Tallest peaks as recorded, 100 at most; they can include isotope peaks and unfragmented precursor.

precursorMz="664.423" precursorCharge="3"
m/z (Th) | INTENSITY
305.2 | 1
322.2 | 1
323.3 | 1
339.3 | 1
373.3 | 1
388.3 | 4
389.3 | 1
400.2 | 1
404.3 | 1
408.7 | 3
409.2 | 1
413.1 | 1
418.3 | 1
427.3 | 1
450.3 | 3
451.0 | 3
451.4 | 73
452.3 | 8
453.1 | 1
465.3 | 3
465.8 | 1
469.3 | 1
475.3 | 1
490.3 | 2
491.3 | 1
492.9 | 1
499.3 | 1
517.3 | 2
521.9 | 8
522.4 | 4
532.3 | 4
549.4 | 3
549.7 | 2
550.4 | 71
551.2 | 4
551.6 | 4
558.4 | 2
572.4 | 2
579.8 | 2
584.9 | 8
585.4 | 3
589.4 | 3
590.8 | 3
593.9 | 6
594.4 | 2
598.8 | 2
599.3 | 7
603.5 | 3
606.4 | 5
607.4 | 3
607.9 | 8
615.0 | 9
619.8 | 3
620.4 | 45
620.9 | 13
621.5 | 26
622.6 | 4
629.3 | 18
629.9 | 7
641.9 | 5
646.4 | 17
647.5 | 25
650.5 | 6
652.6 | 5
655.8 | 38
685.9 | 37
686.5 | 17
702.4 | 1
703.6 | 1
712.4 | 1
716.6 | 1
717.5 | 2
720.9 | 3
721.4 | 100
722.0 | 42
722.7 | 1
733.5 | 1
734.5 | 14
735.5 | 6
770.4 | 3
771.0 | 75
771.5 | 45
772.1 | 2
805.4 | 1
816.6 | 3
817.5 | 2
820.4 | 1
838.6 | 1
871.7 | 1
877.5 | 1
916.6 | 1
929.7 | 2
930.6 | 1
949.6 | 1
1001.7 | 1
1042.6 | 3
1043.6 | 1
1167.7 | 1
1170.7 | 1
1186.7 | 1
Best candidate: (tmtpro)-IGAAQALLGSALAVK(tmtpro) (almost certain, 99%)
Mods: a TMTpro tag on the N-terminus and a TMTpro tag on K15
Monoisotopic mass: 1990.2436 Da
Backbone bonds with an ion: 8 of 14
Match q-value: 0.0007
Precursor neutral mass: 1990.247 Da
Assigned peaks: 451.4 y(1), 550.4 y(2), 734.5 y(4), 816.6 b(6), 929.7 b(7), 465.3 b(7)^2, 1042.6 b(8), 521.9 b(8)^2, 593.9 b(10)^2, 629.3 b(11)^2, 685.9 b(12)^2, 721.4 b(13)^2, 771.0 b(14)^2, 603.5 y(3)-H2O, 615.0 y(10)-H2O^2, 599.3 b(4)-H2O, 584.9 b(10)-H2O^2, 620.4 b(11)-H2O^2, 589.4 a(4), 452.3 y(1) iso1, 551.2 y(2) iso1, 735.5 y(4) iso1, 817.5 b(6) iso1, 930.6 b(7) iso1, 1043.6 b(8) iso1

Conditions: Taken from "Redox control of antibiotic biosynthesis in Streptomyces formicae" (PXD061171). Sample source (organism): Streptomyces formicae. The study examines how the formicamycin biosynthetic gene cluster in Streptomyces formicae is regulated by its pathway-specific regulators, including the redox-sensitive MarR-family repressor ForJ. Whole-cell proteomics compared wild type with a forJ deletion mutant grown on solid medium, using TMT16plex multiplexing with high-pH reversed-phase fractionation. Proteolysis: trypsin. Setup: Orbitrap Eclipse, CID. MS2 resolution: low (0.5 m/z tolerance).